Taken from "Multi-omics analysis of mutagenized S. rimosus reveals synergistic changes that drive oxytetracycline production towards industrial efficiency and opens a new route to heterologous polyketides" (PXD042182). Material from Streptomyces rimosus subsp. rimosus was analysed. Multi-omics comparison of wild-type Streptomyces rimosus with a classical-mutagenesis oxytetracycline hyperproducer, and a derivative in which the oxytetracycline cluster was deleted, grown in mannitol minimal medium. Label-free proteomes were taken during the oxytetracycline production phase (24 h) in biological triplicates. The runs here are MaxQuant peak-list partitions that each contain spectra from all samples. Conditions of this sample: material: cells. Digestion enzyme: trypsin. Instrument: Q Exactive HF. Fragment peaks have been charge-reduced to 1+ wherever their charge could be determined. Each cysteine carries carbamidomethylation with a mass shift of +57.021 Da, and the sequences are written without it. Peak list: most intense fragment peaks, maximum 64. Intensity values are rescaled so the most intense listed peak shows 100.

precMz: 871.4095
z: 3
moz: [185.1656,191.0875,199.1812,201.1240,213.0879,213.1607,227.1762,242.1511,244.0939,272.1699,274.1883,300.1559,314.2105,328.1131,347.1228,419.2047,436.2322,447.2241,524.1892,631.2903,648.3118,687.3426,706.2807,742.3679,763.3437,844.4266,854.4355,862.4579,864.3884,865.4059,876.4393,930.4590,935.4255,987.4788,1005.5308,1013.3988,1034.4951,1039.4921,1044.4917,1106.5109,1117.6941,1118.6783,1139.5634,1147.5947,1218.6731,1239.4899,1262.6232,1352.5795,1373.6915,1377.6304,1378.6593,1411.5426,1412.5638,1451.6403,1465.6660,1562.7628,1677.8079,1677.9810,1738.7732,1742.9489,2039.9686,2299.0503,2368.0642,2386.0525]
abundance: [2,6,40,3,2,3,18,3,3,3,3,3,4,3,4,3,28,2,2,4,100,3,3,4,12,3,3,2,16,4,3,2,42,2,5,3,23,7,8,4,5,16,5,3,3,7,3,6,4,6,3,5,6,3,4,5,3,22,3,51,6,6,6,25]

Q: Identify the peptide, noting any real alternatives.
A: ILSSGDFNTDGKDDIVATDPDGGFR
P(correct): 99%

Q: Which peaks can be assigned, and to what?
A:
185.1656: int. IV-CO
199.1812: a2
201.1240: int. LS
213.0879: int. DP
213.1607: int. IV
227.1762: b2
314.2105: b3
347.1228: int. SSGD
419.2047: y4-NH3
436.2322: y4
631.2903: y6-NH3
648.3118: y6
763.3437: y7
864.3884: y8
865.4059: parent-H2O^3
935.4255: y9
1034.4951: y10
1106.5109: y21^2
1147.5947: y11
1262.6232: y12
1377.6304: y13
1465.6660: b14
1562.7628: y15
1677.8079: b16
2039.9686: y19
2299.0503: y22
2368.0642: y23-H2O
2386.0525: y23